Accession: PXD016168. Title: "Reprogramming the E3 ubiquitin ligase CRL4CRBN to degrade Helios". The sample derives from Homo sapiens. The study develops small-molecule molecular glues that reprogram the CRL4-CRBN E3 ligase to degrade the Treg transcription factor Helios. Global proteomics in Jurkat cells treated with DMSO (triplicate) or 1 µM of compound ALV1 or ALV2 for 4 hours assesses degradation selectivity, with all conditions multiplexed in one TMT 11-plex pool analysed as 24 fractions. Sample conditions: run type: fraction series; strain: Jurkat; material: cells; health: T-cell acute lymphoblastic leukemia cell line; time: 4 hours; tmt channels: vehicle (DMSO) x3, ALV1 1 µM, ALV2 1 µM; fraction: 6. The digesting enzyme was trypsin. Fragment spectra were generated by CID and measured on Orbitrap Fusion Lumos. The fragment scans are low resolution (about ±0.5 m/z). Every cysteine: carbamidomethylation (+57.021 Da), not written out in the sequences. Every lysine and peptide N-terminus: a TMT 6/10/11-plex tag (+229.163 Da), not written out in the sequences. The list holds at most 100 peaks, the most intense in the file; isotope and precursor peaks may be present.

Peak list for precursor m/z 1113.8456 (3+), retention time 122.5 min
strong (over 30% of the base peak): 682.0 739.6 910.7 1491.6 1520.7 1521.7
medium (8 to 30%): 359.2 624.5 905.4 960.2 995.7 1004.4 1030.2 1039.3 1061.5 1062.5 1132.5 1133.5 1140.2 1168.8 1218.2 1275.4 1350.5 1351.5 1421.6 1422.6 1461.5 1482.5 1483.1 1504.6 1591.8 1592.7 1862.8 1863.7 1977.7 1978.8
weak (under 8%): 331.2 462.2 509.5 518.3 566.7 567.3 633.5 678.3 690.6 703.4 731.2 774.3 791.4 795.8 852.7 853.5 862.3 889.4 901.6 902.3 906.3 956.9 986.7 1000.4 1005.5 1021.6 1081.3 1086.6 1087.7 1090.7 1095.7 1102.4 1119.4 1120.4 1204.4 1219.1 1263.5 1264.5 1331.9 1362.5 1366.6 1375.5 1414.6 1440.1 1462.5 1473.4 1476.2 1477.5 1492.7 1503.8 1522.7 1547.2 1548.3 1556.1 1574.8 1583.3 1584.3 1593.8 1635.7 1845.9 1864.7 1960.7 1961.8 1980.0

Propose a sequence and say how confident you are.
EPGGGSFRDDDDINDVASMAGVNLSEESAR, 0.99

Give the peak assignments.
462.2 [y4] | 678.3 [y6 +SE] | 791.4 [y7 +L] | 905.4 [y8 +N] | 1004.4 [y9 +V] | 1061.5 [y10 +G] | 1263.5 [y12 +MA] | 1350.5 [y13 +S] | 1421.6 [y14 +A] | 1520.7 [y15 +V] | 1635.7 [y16 +D] | 1862.8 [y18 +IN] | 1977.7 [y19 +D] | 1491.6 [y29 2+] | 359.2 [b1 +E] | 624.5 [b10 2+] | 1362.5 [b11 +D] | 682.0 [b11 2+] | 1477.5 [b12 +D] | 739.6 [b12 2+] | 795.8 [b13 2+ +I] | 910.7 [b15 2+ +ND] | 960.2 [b16 2+ +V] | 995.7 [b17 2+ +A] | 1039.3 [b18 2+ +S] | 1140.2 [b20 2+ +MA] | 1168.8 [b21 2+ +G] | 1218.2 [b22 2+ +V] | 1275.4 [b23 2+ +N] | 1504.6 [b27 2+] | 1583.3 [b29 2+ +SA] | 774.3 [y7-NH3] | 1845.9 [y18-NH3] | 1000.4 [b8-NH3] | 331.2 [a1] | 1030.2 [b18-H2O 2+ or b18-NH3 2+] | 1132.5 [y11 or b9] | 906.3 [y8 isotope] | 1005.5 [y9 isotope] | 1062.5 [y10 isotope] | 1264.5 [y12 isotope] | 1351.5 [y13 isotope] | 1422.6 [y14 isotope] | 1521.7 [y15 isotope]

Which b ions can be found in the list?
b1, b10, b11, b12, b13, b15, b16, b17, b18, b20, b21, b22, b23, b27 and b29.

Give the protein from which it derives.
Transcription initiation factor TFIID subunit 4 (TAF4, O00268), residues 822 to 851.

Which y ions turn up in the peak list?
y4, y6, y7, y8, y9, y10, y12, y13, y14, y15, y16, y18, y19 and y29.

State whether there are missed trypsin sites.
1, C-terminal to R8.